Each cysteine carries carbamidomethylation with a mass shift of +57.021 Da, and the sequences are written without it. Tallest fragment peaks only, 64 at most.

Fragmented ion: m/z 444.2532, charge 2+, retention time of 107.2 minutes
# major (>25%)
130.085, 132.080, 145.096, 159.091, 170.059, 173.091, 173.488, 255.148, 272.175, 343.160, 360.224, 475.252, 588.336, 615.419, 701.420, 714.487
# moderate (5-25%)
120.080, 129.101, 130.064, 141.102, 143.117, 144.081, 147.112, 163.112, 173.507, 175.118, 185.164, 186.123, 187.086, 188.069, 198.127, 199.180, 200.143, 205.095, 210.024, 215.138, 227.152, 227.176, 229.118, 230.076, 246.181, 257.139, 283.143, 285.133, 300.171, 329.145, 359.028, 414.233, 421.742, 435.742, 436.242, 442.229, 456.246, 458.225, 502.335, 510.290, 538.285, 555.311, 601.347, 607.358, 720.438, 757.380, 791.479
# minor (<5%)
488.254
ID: WLLDNVK - very strong, 99%
Chemical formula: C42H66N10O11; Monoisotopic mass: 886.4913 Da; Error: +0.7 ppm; Intensity explained: 44%; Cleavages seen: 6 of 6; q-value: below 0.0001; Protein match: Glycerol kinase (Gk, Q64516); Organism: Mus musculus; Measured neutral mass: 886.492 Da; Order taken from the database: none
Fragment assignments: y1 (147.11); y2 (246.18); y3 (360.22); y4 (475.25); y5 (588.34); y6 (701.42); b2 (300.17); y1-H2O (129.10); y1-NH3 (130.09); y4-NH3 (458.23); a2 (272.18); precursor-NH3^2 (435.74); DNV internal (329.15); LDN internal (343.16); LDNV internal (442.23); LLDN internal (456.25); W immonium (159.09); precursor-NH3^2 M+1 (436.24)

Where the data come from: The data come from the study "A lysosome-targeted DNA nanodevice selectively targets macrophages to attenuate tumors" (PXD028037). Organism(s): Mus musculus. Peptides were generated by digestion with trypsin. MS/MS on Orbitrap Fusion Lumos, fragmentation by HCD.